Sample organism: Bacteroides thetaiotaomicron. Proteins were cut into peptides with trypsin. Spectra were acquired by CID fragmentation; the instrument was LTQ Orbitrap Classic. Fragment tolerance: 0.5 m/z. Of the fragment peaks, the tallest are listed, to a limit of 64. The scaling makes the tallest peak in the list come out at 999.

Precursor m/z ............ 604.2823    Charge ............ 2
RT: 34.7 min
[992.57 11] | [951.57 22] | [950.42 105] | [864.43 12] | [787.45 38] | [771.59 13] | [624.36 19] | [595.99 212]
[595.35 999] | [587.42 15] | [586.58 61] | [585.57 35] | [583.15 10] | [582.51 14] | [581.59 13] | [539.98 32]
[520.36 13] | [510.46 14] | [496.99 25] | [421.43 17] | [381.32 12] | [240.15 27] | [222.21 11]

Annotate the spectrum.
y3 +FSK (381.32); y6 +YNE (787.45); y7 +Y (950.42); y8++ +K (539.98); b2-H2O (240.15); precursor-H2O++ (595.35); y7 M+1 (951.57)

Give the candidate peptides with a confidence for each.
EKYYNEFSK
Assignment confidence: very high

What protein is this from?
DUF4890 domain-containing protein (K0H07_01870, A0AAW4Z2D2), residues 130 to 138 (shared; other genes: 6).

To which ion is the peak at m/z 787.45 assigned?
m/z 787.45 is labelled y6, which refers to the last 6 residues (YNEFSK), charge 1+.

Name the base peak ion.
The peak at m/z 595.35 is the ion precursor-H2O++, which here means the whole peptide after loss of water.

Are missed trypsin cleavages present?
Cleavage was missed after K2, for a total of 1.